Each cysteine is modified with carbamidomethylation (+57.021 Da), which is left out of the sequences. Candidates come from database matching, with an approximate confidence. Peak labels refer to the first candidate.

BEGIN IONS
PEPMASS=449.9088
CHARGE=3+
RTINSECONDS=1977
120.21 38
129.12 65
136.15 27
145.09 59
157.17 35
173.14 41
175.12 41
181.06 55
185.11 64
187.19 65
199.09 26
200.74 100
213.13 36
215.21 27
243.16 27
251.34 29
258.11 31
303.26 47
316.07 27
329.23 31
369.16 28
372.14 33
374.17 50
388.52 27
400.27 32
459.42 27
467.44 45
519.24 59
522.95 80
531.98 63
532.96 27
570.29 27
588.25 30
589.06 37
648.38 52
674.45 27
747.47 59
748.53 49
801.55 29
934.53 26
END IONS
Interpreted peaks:
y1 +R 175.12
y4 +TKD 519.24
y5 +E 648.38
y6 +V 747.47
y6^2 374.17
y8^2 +SV 467.44
y9^2 +E 531.98
y10^2 +L 588.25
b2 +AT 173.14
y1-H2O 157.17
a2 145.09
Proposed peptides:
1) ATLESVVETKDR [0.99]
Mods: none
Calculated monoisotopic mass: 1346.7042 Da
Explained intensity: 32%
Backbone bonds with an ion: 7 of 11
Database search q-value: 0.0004
Protein match: Outer membrane protein assembly factor BamA (bamA, A0A2N9ASX0)
Location: 122-133
Order taken from the database: A1-T2, S5-V6, T9-D11

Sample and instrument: Sample from Methylorubrum extorquens PA1. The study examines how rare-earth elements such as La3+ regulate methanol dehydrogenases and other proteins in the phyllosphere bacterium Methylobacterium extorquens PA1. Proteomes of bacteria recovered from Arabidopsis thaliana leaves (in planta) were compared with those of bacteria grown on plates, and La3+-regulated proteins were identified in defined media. Experimental condition: strain: PA1; material: bacterial cells. Protease: trypsin. Data were collected with HCD fragmentation on Orbitrap Fusion. Fragments were measured at unit resolution, so match them within 0.5 m/z.